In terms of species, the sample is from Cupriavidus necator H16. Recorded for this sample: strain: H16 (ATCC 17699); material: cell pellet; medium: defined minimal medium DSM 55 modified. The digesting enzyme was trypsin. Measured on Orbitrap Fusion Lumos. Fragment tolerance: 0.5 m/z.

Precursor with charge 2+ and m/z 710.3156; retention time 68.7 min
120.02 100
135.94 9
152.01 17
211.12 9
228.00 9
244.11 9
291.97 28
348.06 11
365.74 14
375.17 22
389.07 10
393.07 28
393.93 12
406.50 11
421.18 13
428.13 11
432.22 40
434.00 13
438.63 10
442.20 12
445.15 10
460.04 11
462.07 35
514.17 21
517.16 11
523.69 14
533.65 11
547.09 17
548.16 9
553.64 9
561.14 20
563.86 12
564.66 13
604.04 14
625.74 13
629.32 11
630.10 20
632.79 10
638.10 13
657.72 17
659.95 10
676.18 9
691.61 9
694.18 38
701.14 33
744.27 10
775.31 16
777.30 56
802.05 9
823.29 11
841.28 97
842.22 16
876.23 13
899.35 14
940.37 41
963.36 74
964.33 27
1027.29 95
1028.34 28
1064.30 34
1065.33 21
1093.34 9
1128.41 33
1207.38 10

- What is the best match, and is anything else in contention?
  SGFTSVM[Oxidation]M[Oxidation]DGSLR - 99%

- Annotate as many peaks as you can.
  Imm-F = 120.02, b3 = 291.97, y3 = 375.17, b4 = 393.07, y7 2+ = 421.18, y4 = 432.22, b5-H2O = 462.07, y9 2+ = 514.17, y5 = 547.09, b6-H2O = 561.14, y10 2+ = 564.66, y6-H2O = 676.18, y6 = 694.18, parent-H2O 2+ = 701.14, y7-H2O = 823.29, y7 = 841.28, y7 isotope = 842.22, y8 = 940.37, y9 = 1027.29, y9 isotope = 1028.34, y10 = 1128.41

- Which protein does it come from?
  Fructose-bisphosphate aldolase, chromosomal (cbbAC, Q59100), residues 97 to 109; the same sequence is also encoded elsewhere (other genes: 1).